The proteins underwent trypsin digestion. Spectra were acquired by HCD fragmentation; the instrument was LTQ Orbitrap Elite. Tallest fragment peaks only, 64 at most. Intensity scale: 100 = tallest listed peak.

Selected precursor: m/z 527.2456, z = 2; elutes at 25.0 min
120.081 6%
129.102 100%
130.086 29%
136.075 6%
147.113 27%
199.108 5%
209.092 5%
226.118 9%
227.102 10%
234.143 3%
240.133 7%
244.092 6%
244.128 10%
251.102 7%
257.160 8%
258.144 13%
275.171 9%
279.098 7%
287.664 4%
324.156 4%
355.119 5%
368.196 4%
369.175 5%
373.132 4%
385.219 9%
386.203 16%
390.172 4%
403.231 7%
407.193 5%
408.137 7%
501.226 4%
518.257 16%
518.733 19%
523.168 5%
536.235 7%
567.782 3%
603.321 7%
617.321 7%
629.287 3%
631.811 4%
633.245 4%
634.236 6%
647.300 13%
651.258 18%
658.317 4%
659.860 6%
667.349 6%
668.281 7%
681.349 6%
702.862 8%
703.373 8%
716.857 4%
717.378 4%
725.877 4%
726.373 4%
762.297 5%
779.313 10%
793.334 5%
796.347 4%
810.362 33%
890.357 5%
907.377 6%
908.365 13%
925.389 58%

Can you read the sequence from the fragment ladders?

Taking the precursor at m/z 527.2456 with its charge of 2+, we get a neutral mass of 1052.477 Da.

y ladder, starting at 19.018 for water plus a proton, read from the C-terminus:
y1 147.113: +128.095 = K
y2 275.171: +128.058 = Q
y3 403.231: +128.060 = Q
y4 518.257: +115.026 = D
y5 647.300: +129.043 = E
y6 810.362: +163.062 = Y
y7 925.389: +115.027 = D
Difference between MH+ and the last y ion: 128.09 = K

b series read N-terminus first; origin at a proton (1.007):
b2 244.128: +243.121 = a gap (could be D + K, or G + W, or R + S, in either order)
b3 407.193: +163.065 = Y
b4 536.235: +129.042 = E
b5 651.258: +115.023 = D
b6 779.313: +128.055 = Q
b7 907.377: +128.064 = Q
Last b ion to whole peptide (MH+, less water): 128.10 = K

The matching sequence is KDYEDQQK, which has a calculated mass of 1052.477 Da.

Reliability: 0.99
Annotated peaks: 147.113: y1, 275.171: y2, 403.231: y3, 518.257: y4, 647.300: y5, 324.156: y5^2+, 810.362: y6, 925.389: y7, 244.128: b2, 407.193: b3, 536.235: b4, 651.258: b5, 779.313: b6, 907.377: b7, 129.102: y1-H2O, 130.086: y1-NH3, 257.160: y2-H2O, 258.144: y2-NH3, 385.219: y3-H2O, 386.203: y3-NH3, 501.226: y4-NH3, 629.287: y5-H2O, 793.334: y6-NH3, 908.365: y7-NH3, 226.118: b2-H2O, 227.102: b2-NH3, 633.245: b5-H2O, 634.236: b5-NH3, 762.297: b6-NH3, 890.357: b7-NH3, 518.733: parent-NH3^2+, 244.092: int DQ, 251.102: int DY-CO, 279.098: int DY, 373.132: int EDQ, 408.137: int DYE, 523.168: int DYED, 136.075: immonium Y